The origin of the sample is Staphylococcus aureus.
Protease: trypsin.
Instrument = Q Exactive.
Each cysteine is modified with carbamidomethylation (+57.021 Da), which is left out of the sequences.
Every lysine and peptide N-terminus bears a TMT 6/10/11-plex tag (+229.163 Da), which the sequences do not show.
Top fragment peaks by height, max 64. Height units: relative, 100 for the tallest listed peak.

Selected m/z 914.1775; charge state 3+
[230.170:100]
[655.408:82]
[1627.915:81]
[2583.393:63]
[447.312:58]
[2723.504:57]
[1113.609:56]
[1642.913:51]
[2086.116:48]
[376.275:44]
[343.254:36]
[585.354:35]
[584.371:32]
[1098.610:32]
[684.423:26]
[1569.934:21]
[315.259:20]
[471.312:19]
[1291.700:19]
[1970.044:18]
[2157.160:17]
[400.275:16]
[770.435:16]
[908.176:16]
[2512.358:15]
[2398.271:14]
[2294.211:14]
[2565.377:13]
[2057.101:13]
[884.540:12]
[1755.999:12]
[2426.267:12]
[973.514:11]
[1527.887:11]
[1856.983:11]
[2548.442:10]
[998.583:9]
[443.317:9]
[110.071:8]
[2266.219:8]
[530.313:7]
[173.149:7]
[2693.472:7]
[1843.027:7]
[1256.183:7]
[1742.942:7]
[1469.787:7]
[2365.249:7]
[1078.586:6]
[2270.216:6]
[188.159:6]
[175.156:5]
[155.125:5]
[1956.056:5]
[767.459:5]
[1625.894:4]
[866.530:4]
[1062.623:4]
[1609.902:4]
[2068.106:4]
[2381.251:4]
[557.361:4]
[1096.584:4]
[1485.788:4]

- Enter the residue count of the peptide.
  Number of residues: 20.

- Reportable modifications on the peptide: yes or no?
  No, none.

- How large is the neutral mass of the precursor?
  2739.511 Da = 3 × (m/z − 1.00728).

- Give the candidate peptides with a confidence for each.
  LGANVTVNDGKDLSQDAHAK
Confidence: 0.99

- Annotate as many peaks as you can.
  230.170 is intact tag, 655.408 is y4, 1627.915 is y11, 447.312 is y2, 1113.609 is b9, 1642.913 is b12, 2086.116 is b16, 376.275 is y1, 343.254 is b1, 585.354 is b4, 584.371 is y3, 1098.610 is y8, 684.423 is b5, 315.259 is a1, 471.312 is b3, 2157.160 is b17, 400.275 is b2, 770.435 is y5, 908.176 is precursor-H2O(3+), 2398.271 is y19, 2294.211 is b18, 2057.101 is y15, 884.540 is b7, 1755.999 is b13, 1527.887 is b11, 1856.983 is y13, 998.583 is b8, 443.317 is a3, 110.071 is immonium H, 2266.219 is a18, 530.313 is internal DGK, 1843.027 is b14, 1742.942 is y12, 2365.249 is b19, 1078.586 is y16(2+), 2270.216 is y17, 1956.056 is y14, 767.459 is b6-H2O, 1625.894 is b12-NH3, 866.530 is b7-H2O, 1609.902 is y11-H2O, 2068.106 is b16-H2O, 2381.251 is y19-NH3, 557.361 is a4, 1096.584 is b9-NH3

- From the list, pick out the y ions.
  y1, y2, y3, y4, y5, y8, y11, y12, y13, y14, y15, y16, y17 and y19.